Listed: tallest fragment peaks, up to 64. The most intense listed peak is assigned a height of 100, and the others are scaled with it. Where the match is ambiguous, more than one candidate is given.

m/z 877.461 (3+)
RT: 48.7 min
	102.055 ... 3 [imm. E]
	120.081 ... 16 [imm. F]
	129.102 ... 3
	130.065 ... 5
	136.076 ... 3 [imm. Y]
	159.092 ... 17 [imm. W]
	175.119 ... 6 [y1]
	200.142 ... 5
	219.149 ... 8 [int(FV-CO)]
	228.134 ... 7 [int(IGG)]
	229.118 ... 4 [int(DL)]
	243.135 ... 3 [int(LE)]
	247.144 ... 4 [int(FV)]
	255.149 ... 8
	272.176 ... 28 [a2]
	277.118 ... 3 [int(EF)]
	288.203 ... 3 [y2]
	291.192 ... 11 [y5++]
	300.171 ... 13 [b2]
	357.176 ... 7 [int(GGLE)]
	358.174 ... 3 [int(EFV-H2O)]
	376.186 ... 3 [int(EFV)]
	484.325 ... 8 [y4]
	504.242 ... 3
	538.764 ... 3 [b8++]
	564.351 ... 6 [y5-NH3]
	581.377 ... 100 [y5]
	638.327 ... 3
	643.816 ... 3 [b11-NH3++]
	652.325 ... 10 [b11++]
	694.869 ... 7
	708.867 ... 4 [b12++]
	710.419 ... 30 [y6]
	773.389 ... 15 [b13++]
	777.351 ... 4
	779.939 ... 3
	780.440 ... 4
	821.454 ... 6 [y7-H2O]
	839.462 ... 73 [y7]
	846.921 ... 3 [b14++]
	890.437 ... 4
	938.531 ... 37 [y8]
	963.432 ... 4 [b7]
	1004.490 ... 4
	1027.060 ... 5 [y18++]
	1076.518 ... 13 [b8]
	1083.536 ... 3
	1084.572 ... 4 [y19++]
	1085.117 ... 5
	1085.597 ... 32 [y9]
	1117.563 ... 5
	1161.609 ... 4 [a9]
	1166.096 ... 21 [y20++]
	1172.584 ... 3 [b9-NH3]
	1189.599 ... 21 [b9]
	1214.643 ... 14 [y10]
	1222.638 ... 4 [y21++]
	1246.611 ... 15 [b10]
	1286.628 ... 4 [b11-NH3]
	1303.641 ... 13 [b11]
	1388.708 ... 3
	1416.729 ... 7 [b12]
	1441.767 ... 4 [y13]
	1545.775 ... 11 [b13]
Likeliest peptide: WLYDNRDLIGGLEFVEEPPVLR, probability 99%
Calculated monoisotopic mass: 2629.3540 Da | Matched intensity: 90% | Bond coverage: 18 of 21 | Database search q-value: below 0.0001 | Protein's organism: Akkermansia muciniphila | Observed mass: 2629.361 Da | Order not shown by the fragments: N5-D7, P19-V20

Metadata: The sample was prepared from Akkermansia muciniphila ATCC BAA-835. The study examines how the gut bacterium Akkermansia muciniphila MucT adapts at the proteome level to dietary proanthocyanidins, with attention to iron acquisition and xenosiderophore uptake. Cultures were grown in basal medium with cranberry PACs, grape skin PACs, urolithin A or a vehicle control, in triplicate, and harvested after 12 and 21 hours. The sample: strain: MucT (ATCC BAA-835); material: cells; medium: basal medium; treatment: vehicle control; time: 12 h. Protease used: trypsin. Recorded with HCD fragmentation (instrument: Orbitrap Exploris 480).